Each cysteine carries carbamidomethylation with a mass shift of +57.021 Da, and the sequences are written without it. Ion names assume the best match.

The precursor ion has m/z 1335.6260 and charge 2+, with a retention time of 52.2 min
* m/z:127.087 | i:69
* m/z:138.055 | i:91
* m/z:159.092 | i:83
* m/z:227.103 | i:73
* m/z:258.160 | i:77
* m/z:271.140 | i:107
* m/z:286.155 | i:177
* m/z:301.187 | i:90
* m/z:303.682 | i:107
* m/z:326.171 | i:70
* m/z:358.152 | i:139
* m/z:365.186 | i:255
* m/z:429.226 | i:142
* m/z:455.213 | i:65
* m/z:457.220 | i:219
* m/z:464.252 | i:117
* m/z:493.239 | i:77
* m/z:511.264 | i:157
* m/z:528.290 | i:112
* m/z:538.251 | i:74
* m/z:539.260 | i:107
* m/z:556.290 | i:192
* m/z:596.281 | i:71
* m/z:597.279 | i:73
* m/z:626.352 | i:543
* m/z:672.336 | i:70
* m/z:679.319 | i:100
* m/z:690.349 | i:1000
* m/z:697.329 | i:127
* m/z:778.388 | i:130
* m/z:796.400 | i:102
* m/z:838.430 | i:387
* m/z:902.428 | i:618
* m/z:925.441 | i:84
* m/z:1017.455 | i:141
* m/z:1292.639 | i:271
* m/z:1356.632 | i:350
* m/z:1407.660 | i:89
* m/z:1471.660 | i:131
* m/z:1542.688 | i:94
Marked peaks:
365.19  y3
464.25  y4
690.35  y6
902.43  y8
1017.46  y9
1356.63  y12
1471.66  y13
1542.69  y14
286.16  b2
457.22  b4
556.29  b5
301.19  y3-64
626.35  y6-64
672.34  y6-18
838.43  y8-64
1292.64  y12-64
1407.66  y13-64
539.26  b5-17
596.28  b6-17
697.33  b7-17
796.40  b8-17
925.44  b9-17
258.16  a2
429.23  a4
528.29  a5
227.10  int PE
271.14  int GNV
326.17  int DPI
358.15  int WGN
455.21  int DPIE
538.25  int PDPEV
159.09  imm. W
Interpretation: VWGNVGTVEWADPIEDPDPEVM[Oxidation]AK
Confidence in the match: 90%
Modifications: oxidation on M22
Chemical formula: C119H176N28O40S
Backbone bonds with an ion: 11 of 23
From protein: Heterogeneous nuclear ribonucleoprotein Q (SYNCRIP, O60506)
Neutral mass: 2669.237 Da

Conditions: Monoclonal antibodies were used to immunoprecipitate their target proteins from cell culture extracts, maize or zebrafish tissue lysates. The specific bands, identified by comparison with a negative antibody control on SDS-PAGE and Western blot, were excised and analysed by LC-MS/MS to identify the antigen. Conditions of this sample: material: SDS-PAGE gel band of immunoprecipitate; treatment: immunoprecipitation with monoclonal antibody; extract: antibody pull-down, in-gel digest. Peptides were produced with trypsin as the protease. Method used for fragmentation: HCD.